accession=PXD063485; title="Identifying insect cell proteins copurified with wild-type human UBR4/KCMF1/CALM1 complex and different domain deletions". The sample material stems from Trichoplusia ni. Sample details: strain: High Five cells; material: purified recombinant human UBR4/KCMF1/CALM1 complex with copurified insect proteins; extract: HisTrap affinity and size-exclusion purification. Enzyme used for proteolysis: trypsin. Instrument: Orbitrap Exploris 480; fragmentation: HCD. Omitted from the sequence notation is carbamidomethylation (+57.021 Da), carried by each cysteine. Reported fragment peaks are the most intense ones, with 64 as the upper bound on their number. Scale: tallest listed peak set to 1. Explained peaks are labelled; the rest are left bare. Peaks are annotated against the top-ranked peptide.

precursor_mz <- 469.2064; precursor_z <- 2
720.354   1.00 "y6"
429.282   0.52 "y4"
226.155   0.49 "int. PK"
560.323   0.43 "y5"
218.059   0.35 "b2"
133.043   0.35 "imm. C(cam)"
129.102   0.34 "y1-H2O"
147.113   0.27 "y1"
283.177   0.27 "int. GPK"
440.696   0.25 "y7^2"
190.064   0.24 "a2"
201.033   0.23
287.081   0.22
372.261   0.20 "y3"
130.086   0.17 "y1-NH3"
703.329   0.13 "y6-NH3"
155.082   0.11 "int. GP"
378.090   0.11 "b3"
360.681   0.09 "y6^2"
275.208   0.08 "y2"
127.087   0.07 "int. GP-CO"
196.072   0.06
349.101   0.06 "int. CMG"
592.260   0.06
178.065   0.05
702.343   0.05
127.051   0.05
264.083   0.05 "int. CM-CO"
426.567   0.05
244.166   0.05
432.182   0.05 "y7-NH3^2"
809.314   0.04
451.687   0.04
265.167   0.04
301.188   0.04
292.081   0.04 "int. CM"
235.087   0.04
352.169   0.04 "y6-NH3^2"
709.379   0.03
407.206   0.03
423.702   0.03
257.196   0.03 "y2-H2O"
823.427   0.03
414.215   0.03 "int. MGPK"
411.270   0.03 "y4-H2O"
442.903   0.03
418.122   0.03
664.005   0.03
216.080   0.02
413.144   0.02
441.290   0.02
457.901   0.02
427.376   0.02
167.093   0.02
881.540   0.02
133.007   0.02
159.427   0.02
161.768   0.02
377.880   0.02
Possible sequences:
1. GCCMGPKK	high, 99%
Chemical formula: C36H64N12O11S3
Calculated monoisotopic mass: 936.3980 Da
Precursor error: +0.3 ppm
Matched intensity: 80%
Source protein: 60S ribosomal protein L3 (LOC113506956, A0A7E5WYP5)
Location: 335-342
Organism: Trichoplusia ni